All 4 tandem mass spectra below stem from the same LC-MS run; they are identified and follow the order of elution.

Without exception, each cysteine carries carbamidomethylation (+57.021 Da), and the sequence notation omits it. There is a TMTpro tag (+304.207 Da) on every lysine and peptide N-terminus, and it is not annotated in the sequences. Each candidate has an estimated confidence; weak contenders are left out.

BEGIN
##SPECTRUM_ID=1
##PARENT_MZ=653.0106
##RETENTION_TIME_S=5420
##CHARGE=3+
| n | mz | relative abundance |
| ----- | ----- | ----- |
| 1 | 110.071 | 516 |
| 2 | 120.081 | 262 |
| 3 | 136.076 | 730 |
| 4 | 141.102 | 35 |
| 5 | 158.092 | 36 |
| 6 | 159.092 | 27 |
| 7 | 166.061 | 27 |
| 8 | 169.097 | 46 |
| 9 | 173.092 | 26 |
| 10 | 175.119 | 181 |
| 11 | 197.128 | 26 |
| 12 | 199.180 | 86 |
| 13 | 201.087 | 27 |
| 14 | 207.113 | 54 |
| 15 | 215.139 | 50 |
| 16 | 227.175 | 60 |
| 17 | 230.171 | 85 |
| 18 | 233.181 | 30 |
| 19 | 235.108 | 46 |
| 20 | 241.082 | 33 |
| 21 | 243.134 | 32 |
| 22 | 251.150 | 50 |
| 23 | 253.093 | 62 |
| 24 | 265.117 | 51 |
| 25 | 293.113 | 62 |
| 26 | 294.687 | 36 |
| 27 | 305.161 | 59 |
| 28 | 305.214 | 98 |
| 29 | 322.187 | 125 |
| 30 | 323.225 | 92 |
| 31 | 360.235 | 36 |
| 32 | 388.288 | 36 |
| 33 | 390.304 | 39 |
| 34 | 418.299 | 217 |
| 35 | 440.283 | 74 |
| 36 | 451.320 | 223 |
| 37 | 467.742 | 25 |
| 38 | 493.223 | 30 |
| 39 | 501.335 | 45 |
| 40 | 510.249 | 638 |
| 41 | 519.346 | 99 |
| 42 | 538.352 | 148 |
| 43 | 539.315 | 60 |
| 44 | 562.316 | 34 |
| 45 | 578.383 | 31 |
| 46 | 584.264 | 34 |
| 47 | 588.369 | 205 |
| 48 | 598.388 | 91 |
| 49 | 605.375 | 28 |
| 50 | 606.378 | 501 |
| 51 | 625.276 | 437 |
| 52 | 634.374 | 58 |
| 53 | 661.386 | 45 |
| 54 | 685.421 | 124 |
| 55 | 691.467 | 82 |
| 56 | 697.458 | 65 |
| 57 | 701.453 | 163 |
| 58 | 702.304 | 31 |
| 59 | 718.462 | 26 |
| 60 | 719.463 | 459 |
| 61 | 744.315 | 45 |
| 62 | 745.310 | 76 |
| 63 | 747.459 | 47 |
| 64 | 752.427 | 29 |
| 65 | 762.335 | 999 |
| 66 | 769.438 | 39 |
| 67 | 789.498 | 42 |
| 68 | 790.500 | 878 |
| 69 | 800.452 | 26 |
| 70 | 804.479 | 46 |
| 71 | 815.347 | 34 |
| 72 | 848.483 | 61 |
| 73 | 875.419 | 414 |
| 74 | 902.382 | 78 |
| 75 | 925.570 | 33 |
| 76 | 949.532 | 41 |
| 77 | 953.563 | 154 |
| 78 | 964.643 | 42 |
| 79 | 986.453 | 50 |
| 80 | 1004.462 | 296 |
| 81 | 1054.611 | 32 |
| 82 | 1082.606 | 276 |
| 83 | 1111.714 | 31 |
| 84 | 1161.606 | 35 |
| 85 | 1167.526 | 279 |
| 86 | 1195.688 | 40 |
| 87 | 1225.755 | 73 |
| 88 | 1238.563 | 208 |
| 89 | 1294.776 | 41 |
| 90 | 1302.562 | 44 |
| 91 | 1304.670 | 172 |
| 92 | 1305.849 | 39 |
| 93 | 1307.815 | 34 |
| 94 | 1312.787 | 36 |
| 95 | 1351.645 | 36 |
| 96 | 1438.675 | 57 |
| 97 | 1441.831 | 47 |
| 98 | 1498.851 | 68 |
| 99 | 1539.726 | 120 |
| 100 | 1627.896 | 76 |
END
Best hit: ITSLAYEIHDGMFR
Estimated probability: 0.99
Close rivals: none close
Identified fragments: imm. H 110.071 | imm. F 120.081 | imm. Y 136.076 | y1-17 158.092 | y1 175.119 | int. AY-28 207.113 | int. EI-28 215.139 | int. AY 235.108 | int. EI 243.134 | int. IH 251.150 | int. HD 253.093 | int. YE-28 265.117 | int. YE 293.113 | y2-17 305.161 | whole tag 305.214 | y2 322.187 | a1 390.304 | b1 418.299 | y4-17 493.223 | b2-18 501.335 | y4 510.249 | b2 519.346 | a3 578.383 | y9^2 584.264 | b3-18 588.369 | b3 606.378 | y5 625.276 | a4 691.467 | b4-18 701.453 | b4 719.463 | y6-17 745.310 | y6 762.335 | b5 790.500 | y7 875.419 | a6 925.570 | b6 953.563 | y8-18 986.453 | y8 1004.462 | a7 1054.611 | b7 1082.606 | y9 1167.526 | b8 1195.688 | y10 1238.563 | y11 1351.645 | y12 1438.675 | y13 1539.726

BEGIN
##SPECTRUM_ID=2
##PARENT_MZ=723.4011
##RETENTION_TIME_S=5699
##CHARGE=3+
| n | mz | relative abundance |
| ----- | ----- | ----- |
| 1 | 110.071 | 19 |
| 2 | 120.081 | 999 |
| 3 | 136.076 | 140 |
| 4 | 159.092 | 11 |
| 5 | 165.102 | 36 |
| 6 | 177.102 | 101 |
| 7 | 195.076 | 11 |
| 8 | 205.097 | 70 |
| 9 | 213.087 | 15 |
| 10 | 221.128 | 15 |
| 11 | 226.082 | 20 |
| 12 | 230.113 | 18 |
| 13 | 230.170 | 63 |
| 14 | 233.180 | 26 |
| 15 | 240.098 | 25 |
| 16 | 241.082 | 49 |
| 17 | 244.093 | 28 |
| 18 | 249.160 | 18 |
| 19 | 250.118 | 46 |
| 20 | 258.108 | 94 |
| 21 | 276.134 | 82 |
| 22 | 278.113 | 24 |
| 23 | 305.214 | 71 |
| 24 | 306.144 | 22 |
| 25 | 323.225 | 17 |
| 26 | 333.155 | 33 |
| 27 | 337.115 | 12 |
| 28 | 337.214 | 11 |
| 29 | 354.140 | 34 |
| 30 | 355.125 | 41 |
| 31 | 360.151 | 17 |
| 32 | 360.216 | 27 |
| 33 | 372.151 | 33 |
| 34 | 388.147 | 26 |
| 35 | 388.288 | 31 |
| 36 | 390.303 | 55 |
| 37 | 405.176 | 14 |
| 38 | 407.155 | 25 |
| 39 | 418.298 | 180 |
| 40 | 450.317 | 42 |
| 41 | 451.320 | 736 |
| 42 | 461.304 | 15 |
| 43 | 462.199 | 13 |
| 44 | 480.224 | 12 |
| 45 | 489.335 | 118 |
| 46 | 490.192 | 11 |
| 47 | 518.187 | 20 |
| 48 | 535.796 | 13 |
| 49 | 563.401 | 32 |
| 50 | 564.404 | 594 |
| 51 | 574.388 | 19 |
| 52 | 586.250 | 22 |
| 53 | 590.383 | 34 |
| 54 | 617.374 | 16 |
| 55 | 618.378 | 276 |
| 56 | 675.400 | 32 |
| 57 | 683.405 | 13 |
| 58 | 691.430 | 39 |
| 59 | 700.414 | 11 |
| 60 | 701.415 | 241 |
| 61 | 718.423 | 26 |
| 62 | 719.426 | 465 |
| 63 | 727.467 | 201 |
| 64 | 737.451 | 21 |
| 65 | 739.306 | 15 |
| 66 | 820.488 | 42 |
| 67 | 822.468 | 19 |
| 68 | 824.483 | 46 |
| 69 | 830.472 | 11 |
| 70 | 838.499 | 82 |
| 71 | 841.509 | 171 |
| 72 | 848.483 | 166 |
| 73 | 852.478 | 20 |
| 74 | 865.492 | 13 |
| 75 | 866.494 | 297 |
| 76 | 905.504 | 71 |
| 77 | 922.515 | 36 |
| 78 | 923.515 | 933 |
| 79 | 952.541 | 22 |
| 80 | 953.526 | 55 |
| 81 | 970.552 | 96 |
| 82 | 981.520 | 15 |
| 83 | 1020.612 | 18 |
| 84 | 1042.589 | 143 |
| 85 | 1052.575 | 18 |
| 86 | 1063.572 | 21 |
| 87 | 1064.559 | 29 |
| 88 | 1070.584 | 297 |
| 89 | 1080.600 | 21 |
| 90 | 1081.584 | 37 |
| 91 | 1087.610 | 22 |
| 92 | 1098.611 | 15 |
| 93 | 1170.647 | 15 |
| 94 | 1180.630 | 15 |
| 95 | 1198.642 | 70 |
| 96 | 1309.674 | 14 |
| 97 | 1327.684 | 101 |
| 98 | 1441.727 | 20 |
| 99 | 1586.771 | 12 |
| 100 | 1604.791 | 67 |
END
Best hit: IAETFGFQENYIK
Estimated probability: 0.99
Close rivals: none close
Identified fragments: imm. F 120.081 | imm. Y 136.076 | int. FG-28 177.102 | int. FG 205.097 | int. EN-18 226.082 | int. QE-28 230.113 | int. QE-18 240.098 | int. EN 244.093 | int. NY-28 250.118 | int. QE 258.108 | int. FQ 276.134 | int. NY 278.113 | whole tag 305.214 | int. TFG 306.144 | int. GFQ 333.155 | int. QEN-18 354.140 | int. QEN 372.151 | a1 390.303 | int. FQE 405.176 | int. ENY 407.155 | b1 418.298 | y1 451.320 | int. GFQE 462.199 | int. FGFQ 480.224 | b2 489.335 | y2 564.404 | a3 590.383 | b3 618.378 | a4 691.430 | b4-18 701.415 | b4 719.426 | y3 727.467 | y4-17 824.483 | a5 838.499 | y4 841.509 | b5-18 848.483 | b5 866.494 | b6-18 905.504 | b6 923.515 | y5-18 952.541 | y5-17 953.526 | y5 970.552 | a7 1042.589 | b7-18 1052.575 | b7 1070.584 | y6-18 1080.600 | y6-17 1081.584 | y6 1098.611 | a8 1170.647 | b8-18 1180.630 | b8 1198.642 | b9-18 1309.674 | b9 1327.684 | b10 1441.727 | b11-18 1586.771 | b11 1604.791

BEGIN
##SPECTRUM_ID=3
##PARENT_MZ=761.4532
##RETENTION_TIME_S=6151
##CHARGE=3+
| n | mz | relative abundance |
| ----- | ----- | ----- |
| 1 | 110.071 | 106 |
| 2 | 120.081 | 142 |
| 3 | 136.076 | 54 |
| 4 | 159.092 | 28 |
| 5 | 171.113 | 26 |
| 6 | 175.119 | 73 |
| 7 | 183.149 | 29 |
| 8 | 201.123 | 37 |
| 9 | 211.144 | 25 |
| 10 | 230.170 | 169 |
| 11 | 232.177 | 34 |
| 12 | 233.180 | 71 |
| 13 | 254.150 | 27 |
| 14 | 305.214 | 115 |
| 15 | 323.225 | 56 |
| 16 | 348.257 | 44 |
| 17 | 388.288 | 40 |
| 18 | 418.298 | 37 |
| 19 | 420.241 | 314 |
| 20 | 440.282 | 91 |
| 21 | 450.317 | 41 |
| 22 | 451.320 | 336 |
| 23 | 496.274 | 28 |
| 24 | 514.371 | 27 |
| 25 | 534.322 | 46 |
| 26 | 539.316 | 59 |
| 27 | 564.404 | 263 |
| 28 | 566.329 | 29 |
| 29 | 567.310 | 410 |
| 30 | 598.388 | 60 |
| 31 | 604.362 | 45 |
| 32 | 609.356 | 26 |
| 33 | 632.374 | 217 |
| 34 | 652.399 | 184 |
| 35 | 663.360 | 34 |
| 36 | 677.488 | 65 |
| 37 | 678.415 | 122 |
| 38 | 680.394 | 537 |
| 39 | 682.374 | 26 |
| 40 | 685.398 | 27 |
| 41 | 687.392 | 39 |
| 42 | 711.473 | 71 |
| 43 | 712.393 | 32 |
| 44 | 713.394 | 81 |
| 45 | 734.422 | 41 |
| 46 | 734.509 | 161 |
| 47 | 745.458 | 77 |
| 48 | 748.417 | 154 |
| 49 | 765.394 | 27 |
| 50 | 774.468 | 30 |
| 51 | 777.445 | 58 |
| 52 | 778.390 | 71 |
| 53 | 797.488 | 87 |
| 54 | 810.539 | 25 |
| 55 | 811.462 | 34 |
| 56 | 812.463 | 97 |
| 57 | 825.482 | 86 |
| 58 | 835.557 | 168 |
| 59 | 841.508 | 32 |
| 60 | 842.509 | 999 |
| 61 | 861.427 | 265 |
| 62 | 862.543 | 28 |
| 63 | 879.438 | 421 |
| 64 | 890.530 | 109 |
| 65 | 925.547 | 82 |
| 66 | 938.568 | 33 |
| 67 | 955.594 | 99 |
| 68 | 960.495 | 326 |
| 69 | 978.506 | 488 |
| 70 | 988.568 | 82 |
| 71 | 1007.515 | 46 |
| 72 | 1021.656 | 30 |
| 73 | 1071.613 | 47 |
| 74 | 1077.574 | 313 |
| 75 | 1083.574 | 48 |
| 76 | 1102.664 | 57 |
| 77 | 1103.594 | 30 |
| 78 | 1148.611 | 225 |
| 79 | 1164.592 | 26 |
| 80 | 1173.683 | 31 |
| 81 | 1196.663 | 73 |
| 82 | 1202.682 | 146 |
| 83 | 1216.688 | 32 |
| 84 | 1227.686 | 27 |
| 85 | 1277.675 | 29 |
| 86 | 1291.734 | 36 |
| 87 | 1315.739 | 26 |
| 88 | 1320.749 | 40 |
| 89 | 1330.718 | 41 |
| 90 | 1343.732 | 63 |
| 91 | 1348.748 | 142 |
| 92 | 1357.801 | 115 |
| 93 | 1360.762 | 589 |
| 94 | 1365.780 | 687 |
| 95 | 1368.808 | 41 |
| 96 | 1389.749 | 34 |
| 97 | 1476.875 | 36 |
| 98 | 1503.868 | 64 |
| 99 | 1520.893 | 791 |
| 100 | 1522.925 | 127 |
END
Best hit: TQEDTVVALSVTGILK
Estimated probability: 0.99
Close rivals: none close
Identified fragments: whole tag 305.214 | y1 451.320 | b2 534.322 | y2 564.404 | b3 663.360 | y3 677.488 | y4 734.509 | b4 778.390 | y5 835.557 | b5-18 861.427 | b5 879.438 | b6-18 960.495 | b6 978.506 | y7 1021.656 | b7 1077.574 | b8 1148.611 | b10-18 1330.718
Probably mixed in: GFGFVLFK [z=2] - b3 566.329 | y2 598.388 | y3 711.473 | b4 713.394 | y4 810.539 | b5 812.463 | b6 925.547

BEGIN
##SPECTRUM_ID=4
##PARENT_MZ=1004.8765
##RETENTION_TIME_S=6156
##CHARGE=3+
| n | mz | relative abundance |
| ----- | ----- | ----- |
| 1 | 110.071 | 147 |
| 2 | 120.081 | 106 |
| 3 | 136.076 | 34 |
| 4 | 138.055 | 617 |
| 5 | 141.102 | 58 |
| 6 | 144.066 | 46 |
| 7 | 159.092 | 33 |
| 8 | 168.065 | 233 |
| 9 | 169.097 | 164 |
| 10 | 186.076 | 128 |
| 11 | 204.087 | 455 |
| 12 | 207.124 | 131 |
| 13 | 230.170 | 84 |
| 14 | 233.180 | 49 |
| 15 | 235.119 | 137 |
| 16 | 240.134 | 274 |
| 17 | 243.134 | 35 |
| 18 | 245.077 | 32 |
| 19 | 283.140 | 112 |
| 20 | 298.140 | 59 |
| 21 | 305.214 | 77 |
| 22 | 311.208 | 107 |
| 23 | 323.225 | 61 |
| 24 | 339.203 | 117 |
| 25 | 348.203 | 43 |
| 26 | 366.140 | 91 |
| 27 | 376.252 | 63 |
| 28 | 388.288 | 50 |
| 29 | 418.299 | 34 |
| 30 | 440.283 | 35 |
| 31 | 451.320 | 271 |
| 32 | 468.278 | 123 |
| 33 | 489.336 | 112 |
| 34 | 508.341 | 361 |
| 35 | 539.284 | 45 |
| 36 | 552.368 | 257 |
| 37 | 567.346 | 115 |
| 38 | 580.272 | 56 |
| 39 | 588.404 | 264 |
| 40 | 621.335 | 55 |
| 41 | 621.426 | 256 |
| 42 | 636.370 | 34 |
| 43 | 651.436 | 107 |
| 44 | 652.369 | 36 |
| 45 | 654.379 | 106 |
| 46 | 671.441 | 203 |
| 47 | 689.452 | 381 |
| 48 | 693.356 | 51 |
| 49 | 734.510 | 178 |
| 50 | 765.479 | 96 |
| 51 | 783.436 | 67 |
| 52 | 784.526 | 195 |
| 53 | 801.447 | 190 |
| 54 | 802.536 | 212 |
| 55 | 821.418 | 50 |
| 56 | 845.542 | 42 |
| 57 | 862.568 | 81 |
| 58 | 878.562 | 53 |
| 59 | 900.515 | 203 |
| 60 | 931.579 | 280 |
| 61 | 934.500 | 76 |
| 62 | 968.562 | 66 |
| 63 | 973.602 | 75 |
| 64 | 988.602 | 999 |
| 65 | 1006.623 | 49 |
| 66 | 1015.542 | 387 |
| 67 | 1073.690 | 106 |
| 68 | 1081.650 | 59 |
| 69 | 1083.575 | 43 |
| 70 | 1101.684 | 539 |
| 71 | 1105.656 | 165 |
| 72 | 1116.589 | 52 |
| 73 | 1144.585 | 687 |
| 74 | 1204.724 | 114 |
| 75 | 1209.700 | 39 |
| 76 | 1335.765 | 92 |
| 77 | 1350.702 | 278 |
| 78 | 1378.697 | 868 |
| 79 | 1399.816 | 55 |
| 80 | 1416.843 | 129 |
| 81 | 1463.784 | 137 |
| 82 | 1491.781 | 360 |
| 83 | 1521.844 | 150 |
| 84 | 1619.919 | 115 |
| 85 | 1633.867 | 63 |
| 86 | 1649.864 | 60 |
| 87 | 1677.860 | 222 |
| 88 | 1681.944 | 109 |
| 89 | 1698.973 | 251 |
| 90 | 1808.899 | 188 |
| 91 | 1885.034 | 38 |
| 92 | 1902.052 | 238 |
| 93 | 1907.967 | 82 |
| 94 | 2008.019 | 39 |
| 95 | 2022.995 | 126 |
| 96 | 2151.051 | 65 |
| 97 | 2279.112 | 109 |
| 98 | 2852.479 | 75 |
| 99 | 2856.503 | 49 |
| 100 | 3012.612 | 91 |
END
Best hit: YVSFVDEPHIWMVDQQLLGK
Estimated probability: 0.99
Close rivals: none close
Identified fragments: imm. H 110.071 | imm. F 120.081 | imm. Y 136.076 | imm. W 159.092 | whole tag 305.214 | int. PHI 348.203 | a1 440.283 | y1 451.320 | b1 468.278 | y2 508.341 | b2 567.346 | y3 621.426 | b3-18 636.370 | b3 654.379 | y4 734.510 | b4-18 783.436 | b4 801.447 | y5-17 845.542 | y5 862.568 | b5 900.515 | y6-17 973.602 | b6 1015.542 | y7 1105.656 | a7 1116.589 | b7 1144.585 | y8 1204.724 | y9 1335.765 | a9 1350.702 | b9 1378.697 | a10 1463.784 | b10 1491.781 | y10 1521.844 | a11 1649.864 | b11 1677.860 | b12 1808.899 | b13 1907.967 | b14 2022.995 | b15 2151.051 | b16 2279.112 | prec 3012.612

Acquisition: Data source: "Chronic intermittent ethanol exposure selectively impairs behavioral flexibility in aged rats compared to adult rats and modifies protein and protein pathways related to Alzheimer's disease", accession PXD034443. Sample origin: Rattus norvegicus. Recorded for this sample: material: hippocampus; time: young adult (8 weeks old at start); tmt mix: ethanol gavage and water gavage rats; fraction: 8. Digested with trypsin. Instrument: Q Exactive HF.